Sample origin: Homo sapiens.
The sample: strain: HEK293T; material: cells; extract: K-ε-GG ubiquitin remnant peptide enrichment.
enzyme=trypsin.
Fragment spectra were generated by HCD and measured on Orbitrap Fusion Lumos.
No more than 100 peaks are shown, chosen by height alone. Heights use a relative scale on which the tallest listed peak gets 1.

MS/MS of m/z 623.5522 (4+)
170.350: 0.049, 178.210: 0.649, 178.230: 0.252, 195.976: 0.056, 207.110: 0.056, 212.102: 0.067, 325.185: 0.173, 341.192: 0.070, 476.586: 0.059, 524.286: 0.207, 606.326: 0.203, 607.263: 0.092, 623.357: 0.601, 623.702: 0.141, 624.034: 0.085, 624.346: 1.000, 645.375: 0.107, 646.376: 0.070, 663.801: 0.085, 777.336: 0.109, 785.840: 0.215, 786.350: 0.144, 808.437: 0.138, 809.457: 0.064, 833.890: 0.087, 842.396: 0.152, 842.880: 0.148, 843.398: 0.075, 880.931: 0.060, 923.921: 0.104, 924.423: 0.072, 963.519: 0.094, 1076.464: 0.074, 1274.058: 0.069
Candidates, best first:
1. K(gg)LAFAYLEDLHSEFDEQHGK	0.90
PTMs: a diglycine remnant of ubiquitin on K1
Formula: C112H163N29O36
Calculated monoisotopic mass: 2490.1816 Da
Intensity explained: 24%
Backbone bonds with an ion: 7 of 19
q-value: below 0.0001
Protein match: Vesicle-trafficking protein SEC22b (SEC22B, O75396)
Protein's organism: Homo sapiens
Neutral mass: 2490.180 Da
Order not fixed by the main ion series: K1-A5, E8-D9, S12-Q17, H18-K20
Annotated peaks: [(341.19, "y3"), (607.26, "y10++"), (645.38, "b5"), (646.38, "b5 iso1"), (663.80, "y11++"), (777.34, "y13-NH3++"), (785.84, "y13++"), (808.44, "b6"), (842.40, "y14++"), (880.93, "b14-H2O++"), (923.92, "y15++"), (924.42, "y15++ iso1"), (1076.46, "y9")]